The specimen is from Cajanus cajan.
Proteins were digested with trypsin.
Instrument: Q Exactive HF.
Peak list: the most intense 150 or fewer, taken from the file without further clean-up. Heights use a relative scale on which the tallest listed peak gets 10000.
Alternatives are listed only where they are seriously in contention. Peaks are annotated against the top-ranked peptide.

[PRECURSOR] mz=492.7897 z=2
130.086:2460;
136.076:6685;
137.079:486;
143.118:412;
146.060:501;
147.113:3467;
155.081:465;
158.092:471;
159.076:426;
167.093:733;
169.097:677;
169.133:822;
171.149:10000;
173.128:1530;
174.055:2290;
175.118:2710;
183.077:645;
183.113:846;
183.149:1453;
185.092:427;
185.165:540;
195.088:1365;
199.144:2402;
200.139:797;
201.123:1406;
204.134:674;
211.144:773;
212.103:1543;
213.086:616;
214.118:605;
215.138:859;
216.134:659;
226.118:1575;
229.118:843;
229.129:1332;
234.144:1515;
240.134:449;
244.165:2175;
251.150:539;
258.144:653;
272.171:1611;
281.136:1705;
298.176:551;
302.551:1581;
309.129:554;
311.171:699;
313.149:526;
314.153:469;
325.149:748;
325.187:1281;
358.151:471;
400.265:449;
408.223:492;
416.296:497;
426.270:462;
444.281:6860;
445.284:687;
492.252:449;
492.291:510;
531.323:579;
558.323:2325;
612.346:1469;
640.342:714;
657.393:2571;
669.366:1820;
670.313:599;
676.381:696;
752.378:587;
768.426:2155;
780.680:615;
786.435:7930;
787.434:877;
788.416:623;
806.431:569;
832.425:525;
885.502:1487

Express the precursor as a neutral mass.
In daltons, 983.565, from (m/z − 1.00728) × 2.

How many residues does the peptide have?
9 residues in total.

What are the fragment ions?
y1 +K 147.113; y2 +S 234.144; y4 +PL 444.281; y5 +N 558.323; y6 +V 657.393; y7 +E 786.435; y8 +V 885.502; b2 +VV 199.144; y1-17 130.086; y2-18 216.134; y4-18 426.270; y7-18 768.426; a2 171.149; LS-28 internal 173.128; LS-18 internal 183.113; PL-28 internal 183.149; LS internal 201.123; PL internal 211.144; NP internal 212.103; VN internal 214.118; VE internal 229.118; PLS internal 298.176; VNP internal 311.171; NPL internal 325.187; y4 isotope 445.284; y7 isotope 787.434

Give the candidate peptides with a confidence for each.
VVEVNPLSK
Probability correct: 99%

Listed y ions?
y1, y2, y4, y5, y6, y7 and y8.

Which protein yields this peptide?
Prostaglandin E synthase 2 (KK1_011738, A0A151TEM7), residues 109 to 117.

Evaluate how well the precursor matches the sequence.
Since the calculated m/z is 492.7898, the error works out to -0.3 ppm.